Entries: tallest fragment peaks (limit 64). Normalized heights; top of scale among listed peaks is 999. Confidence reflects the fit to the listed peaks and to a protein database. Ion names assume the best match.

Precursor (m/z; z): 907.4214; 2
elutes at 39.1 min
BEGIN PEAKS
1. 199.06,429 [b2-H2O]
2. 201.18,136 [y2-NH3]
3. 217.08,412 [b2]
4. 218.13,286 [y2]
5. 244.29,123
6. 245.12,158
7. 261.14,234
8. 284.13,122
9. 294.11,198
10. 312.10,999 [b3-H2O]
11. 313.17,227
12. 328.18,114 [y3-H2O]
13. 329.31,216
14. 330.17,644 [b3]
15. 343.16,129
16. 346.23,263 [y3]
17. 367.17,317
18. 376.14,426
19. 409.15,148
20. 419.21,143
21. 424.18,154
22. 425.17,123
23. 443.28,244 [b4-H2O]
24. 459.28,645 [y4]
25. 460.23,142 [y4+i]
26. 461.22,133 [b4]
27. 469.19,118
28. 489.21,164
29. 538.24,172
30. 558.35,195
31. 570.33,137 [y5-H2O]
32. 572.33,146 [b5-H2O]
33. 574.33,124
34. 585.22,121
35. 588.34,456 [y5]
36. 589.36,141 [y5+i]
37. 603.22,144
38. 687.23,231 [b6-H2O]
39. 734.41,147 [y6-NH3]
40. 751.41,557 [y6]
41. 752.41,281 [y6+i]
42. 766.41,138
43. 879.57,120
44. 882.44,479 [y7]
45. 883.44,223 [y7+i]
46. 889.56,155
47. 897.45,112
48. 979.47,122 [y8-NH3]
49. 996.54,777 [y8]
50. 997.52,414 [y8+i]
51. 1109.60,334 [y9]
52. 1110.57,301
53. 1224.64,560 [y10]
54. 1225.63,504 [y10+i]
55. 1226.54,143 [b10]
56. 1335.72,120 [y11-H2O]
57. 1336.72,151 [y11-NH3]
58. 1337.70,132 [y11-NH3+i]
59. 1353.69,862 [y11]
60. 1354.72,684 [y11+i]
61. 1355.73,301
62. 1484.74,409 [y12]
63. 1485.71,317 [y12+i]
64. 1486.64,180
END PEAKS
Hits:
1. ESLMEDLNMYELQAK (confident, 99%)
Modifications: none
Molecular formula: C77H124N18O28S2
Precursor mass error: +0.5 ppm
Share of listed intensity explained: 72%
Cleavages seen: 12 of 14
Observed mass: 1812.828 Da
Order not fixed by the main ion series: E1-S2, A14-K15

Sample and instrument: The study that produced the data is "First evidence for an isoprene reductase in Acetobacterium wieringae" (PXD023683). Sample conditions: organism: enrichment culture (Acetobacterium wieringae and Comamonas sp.); material: cells; medium: H2/bicarbonate minimal medium; treatment: no isoprene; time: 10 days. The digest was prepared with trypsin. Instrument: Orbitrap Fusion Lumos (fragmentation by HCD). Fragment masses are of low resolution, good to about 0.5 m/z.